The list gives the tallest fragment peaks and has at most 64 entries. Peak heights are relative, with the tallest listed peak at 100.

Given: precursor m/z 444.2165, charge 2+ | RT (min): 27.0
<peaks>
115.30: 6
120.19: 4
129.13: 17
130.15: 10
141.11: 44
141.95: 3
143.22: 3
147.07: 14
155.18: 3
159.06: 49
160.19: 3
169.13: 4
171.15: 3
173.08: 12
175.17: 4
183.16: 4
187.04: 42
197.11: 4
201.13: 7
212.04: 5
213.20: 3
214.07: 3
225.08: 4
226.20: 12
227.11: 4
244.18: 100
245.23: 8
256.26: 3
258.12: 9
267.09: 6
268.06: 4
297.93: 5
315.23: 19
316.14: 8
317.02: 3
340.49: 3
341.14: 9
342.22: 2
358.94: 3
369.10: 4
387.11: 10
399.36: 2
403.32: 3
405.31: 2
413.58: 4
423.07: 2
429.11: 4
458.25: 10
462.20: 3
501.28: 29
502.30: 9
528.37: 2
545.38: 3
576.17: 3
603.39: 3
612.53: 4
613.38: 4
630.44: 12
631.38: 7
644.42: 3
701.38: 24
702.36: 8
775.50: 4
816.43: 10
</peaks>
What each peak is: {"129.13": "y1-H2O", "147.07": "y1", "169.13": "b2-H2O", "187.04": "b2", "226.20": "y2-H2O", "244.18": "y2", "258.12": "b3", "315.23": "y3", "369.10": "b4-H2O", "387.11": "b4", "501.28": "y4", "502.30": "y4 13C", "630.44": "y5", "644.42": "b6", "701.38": "y6", "702.36": "y6 13C", "816.43": "y7"}
Assignment: ADAEWAPK
Probability: 0.99
Alternative assignments: none
Theoretical neutral mass: 886.4185 Da; Bond coverage: 7 of 7

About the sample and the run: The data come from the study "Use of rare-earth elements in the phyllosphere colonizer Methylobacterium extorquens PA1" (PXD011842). This one is from Methylorubrum extorquens PA1. Recorded for this sample: strain: PA1; material: bacterial cells. The protease here was trypsin. Instrument = Orbitrap Fusion; fragmentation = HCD. Fragment masses are of low resolution, good to about 0.5 m/z.